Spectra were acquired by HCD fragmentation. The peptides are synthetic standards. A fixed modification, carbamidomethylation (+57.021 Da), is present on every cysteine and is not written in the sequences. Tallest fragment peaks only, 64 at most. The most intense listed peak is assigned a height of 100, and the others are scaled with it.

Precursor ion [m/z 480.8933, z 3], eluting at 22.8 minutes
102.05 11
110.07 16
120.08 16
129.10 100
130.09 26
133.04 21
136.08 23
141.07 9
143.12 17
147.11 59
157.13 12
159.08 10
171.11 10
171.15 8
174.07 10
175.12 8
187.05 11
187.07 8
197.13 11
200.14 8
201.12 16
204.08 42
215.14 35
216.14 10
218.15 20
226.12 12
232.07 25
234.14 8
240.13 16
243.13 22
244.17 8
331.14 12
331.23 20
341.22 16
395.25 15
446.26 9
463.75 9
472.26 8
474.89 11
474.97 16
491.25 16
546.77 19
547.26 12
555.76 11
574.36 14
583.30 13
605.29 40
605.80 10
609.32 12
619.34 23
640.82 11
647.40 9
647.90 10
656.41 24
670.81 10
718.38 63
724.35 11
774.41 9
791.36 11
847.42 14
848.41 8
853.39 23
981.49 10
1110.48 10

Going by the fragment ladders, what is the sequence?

The precursor, m/z 480.8933 with charge state 3+, has neutral mass 1439.658 Da.

Starting from water plus a proton (19.018), the y series reads from the C-terminus:
y1 147.11: +128.09 = K
y2 218.15: +71.04 = A
y3 331.23: +113.08 = L/I
y4 446.26: +115.03 = D
y5 609.32: +163.06 = Y
y6 724.35: +115.03 = D
y7 853.39: +129.04 = E
y8 981.49: +128.10 = K
From the last y ion to the whole peptide (MH+): 459.18 = a stretch of undetermined residues

b series from the N-terminal end, starting value H+ (1.007):
b2 232.07: +231.06 = a gap, perhaps A + C(+57.02)
b3 331.14: +99.07 = V

Across the two ladders, b 331.14 to the complement of y 981.49: 129.04 = E

These singly charged ions give only part of the sequence: [231.06 Da]VEKEDYDLAK. L is written for L/I.

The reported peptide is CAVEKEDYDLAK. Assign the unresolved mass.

C[Carbamidomethyl]A accounts for the 231.06 gap (calc. 231.068).
Its calculated mass is 1439.660 Da, and the precursor gives 1439.658.

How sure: 99%
Marked peaks: 129.10 (y1-H2O), 147.11 (y1), 204.08 (a2), 130.09 (y1-NH3), 232.07 (b2), 853.39 (y7), 136.08 (Y immonium), 133.04 (a1), 331.23 (y3), 218.15 (y2), 546.77 (y9-H2O(2+)), 143.12 (internal AV-CO), 491.25 (y8(2+)), 201.12 (y2-NH3), 331.14 (b3), 609.32 (y5), 547.26 (y9-NH3(2+)), 724.35 (y6), 555.76 (y9(2+)), 640.82 (y11(2+)), 102.05 (E immonium), 474.89 (precursor-H2O(3+)), 171.11 (internal AV), 981.49 (y8), 446.26 (y4), 200.14 (y2-H2O)